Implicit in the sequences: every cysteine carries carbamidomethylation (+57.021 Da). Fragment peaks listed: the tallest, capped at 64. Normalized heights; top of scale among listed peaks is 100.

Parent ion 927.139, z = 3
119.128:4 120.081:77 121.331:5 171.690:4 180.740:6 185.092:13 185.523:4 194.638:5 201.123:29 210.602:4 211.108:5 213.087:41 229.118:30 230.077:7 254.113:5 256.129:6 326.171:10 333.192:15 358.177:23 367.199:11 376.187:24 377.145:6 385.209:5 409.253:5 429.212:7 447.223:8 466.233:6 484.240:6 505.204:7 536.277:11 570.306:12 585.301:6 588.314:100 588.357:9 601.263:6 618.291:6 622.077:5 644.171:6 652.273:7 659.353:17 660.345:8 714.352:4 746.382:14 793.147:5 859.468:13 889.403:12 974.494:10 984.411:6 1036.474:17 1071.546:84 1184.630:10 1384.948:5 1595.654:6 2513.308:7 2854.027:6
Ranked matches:
  EVFAPSSIFQDNFLIPDISAPGTWK (probable, 90%)
Modified residues: none; Chemical formula: C131H191N29O38; Monoisotopic mass: 2778.3905 Da; Explained intensity: 77%; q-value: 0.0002; Order not shown by the fragments: E1-V2, P5-L14, P21-T23, W24-K25
Fragment matches:
120.081,immonium F
185.092,PS internal
201.123,a2
211.108,b2-H2O
213.087,PD internal
229.118,b2
230.077,DN internal
256.129,APS internal
326.171,IPD internal
333.192,y2
358.177,b3-H2O
376.187,b3
377.145,DNF internal
385.209,PSSI internal
429.212,b4-H2O
447.223,b4
484.240,PDISA internal
505.204,FQDN internal
536.277,y10++
570.306,y5-H2O
588.314,y5
659.353,y6
746.382,y7
859.468,y8
974.494,y9
1071.546,y10
1184.630,y11

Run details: For digestion, trypsin was used. The measurements were made on Q Exactive.